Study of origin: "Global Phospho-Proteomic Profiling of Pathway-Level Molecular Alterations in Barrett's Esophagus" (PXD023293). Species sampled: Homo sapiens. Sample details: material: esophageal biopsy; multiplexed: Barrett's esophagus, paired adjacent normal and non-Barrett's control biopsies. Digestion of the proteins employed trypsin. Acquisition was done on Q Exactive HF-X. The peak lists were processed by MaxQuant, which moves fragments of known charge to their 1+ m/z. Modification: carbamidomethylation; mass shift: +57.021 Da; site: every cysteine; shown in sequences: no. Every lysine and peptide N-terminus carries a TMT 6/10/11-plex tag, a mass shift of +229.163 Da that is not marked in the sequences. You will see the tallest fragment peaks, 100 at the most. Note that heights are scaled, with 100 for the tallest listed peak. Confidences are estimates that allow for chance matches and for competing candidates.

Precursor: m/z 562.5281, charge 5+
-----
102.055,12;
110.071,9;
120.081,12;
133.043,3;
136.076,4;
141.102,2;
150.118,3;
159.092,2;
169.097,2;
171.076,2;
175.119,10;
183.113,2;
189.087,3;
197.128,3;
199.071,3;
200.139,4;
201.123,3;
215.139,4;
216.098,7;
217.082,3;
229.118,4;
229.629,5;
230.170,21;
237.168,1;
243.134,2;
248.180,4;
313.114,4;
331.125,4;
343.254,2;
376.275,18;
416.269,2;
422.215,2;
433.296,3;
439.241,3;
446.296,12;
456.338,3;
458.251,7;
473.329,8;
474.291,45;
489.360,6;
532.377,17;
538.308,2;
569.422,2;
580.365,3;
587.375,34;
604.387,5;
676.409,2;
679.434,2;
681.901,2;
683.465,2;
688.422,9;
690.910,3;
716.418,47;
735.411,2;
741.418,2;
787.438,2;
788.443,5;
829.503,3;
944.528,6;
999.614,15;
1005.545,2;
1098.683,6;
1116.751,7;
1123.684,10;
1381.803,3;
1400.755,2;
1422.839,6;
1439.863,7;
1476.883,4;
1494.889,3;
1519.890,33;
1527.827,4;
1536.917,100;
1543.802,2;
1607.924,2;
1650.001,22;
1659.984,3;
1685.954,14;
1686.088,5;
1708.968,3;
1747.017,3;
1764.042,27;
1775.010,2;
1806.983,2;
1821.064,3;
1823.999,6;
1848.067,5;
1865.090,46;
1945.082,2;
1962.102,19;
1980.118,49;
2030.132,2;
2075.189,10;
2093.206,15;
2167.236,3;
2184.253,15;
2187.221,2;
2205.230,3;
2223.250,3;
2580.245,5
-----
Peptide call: PFLELDTNLPANRVPAGLEKR
Posterior probability: 99%
Mods: only the fixed ones | Chemical formula: C121[13C]8H212N32[15N]2O35 | Calculated mass: 2807.6063 Da | Precursor mass error: -0.8 ppm | Intensity explained: 75% | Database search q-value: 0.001 | Residues whose order the peaks leave open: P1-F2, A11-R13, P15-A16, G17-E19
Annotated peaks:
102.055 imm E
120.081 imm F
141.102 int. PA-CO
169.097 int. PA
175.119 y1
189.087 int. DT-CO
197.128 int. VP
199.071 int. DT-H2O
201.123 int. LD-CO
215.139 int. LE-CO
216.098 int. TN
217.082 int. DT
229.118 int. LD
230.170 whole tag
243.134 int. LE
313.114 int. DTN-H2O
331.125 int. DTN
416.269 y5++
439.241 int. PANR
446.296 a2
474.291 b2
532.377 y2
538.308 int. PANRV
587.375 b3
676.409 y10-NH3++
688.422 a4
716.418 b4
741.418 y18+++
829.503 b5
944.528 b6
999.614 y7
1098.683 y8
1422.839 y11-NH3
1439.863 y11
1519.890 y12-NH3
1536.917 y12
1650.001 y13
1747.017 y14-NH3
1764.042 y14
1848.067 y15-NH3
1865.090 y15
1962.102 y16-H2O
1980.118 y16
2075.189 y17-H2O
2093.206 y17
2205.230 y18-NH3